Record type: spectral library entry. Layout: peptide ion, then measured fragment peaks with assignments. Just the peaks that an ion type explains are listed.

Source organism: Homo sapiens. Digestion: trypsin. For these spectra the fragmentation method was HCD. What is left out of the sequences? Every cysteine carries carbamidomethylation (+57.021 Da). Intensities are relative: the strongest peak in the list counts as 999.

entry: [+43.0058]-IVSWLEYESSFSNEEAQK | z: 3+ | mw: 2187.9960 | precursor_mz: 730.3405
101.071 (108)[imm. Q] 102.055 (139)[imm. E] 120.081 (797)[imm. F] 129.102 (999)[a1] 130.086 (115)[y1-NH3] 136.076 (482)[imm. Y]
147.113 (213)[y1] 157.097 (853)[b1] 159.092 (292)[imm. W] 215.139 (144)[LE-CO internal] 243.134 (225)[LE internal] 246.124 (89)[SW-CO internal]
256.166 (335)[b2] 258.145 (79)[y2-NH3] 265.118 (84)[EY-CO internal] 274.119 (220)[SW internal] 275.171 (70)[y2] 293.113 (114)[EY internal]
325.187 (245)[b3-H2O] 343.198 (133)[b3] 346.210 (141)[y3] 387.204 (103)[SWL internal] 475.251 (113)[y4] 511.268 (168)[b4-H2O]
516.245 (89)[SWLE internal] 604.292 (111)[y5] 718.333 (135)[y6] 805.369 (427)[y7] 952.438 (197)[y8] 1039.465 (154)[y9]
1126.502 (245)[y10] 1255.548 (112)[y11] 1418.608 (103)[y12]
//
Est. probability: 99%

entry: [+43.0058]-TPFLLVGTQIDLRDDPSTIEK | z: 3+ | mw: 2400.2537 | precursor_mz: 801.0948
120.081 (464)[imm. F] 129.103 (338)[y1-H2O] 130.087 (171)[y1-NH3] 147.113 (327)[y1] 199.181 (105)[LL-CO internal] 217.134 (532)[PF-CO internal]
224.103 (199)[b2-H2O] 227.176 (111)[LL internal] 229.119 (92)[ID internal] 242.114 (155)[b2] 242.150 (119)[QI internal] 245.129 (713)[PF internal]
261.160 (100)[FL internal] 276.155 (181)[y2] 358.213 (706)[PFL internal] 361.187 (97)[a3] 389.183 (416)[b3] 471.298 (348)[PFLL internal]
502.266 (371)[b4] 570.370 (109)[PFLLV internal] 587.310 (246)[y10++] 615.354 (154)[b5] 674.373 (887)[y6] 753.074 (124)[y20+++]
815.919 (172)[y14++] 835.426 (86)[y15-H2O++] 844.430 (999)[y15++] 893.965 (829)[y16++] 950.506 (645)[y17++] 1007.048 (378)[y18++]
1080.581 (143)[y19++] 1173.612 (82)[y10]
//
Est. probability: 99%

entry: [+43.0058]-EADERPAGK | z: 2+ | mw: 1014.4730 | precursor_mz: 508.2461
102.055 (665)[imm. E] 112.087 (112)[imm. R-NH3] 129.102 (577)[y1-H2O] 130.086 (310)[y1-NH3] 145.061 (577)[a1] 147.113 (412)[y1]
173.056 (999)[b1] 186.124 (119)[y2-H2O] 204.134 (253)[y2] 244.094 (91)[b2] 320.181 (77)[y6-H2O++] 329.188 (485)[y6++]
372.224 (223)[y4] 422.219 (282)[y8++] 499.729 (595)[parent-NH3++] 528.328 (211)[y5] 639.359 (108)[y6-H2O] 644.263 (80)[b5]
657.368 (601)[y6] 772.394 (561)[y7] 843.431 (703)[y8] 852.349 (89)[b8-NH3]
//
Est. probability: 99%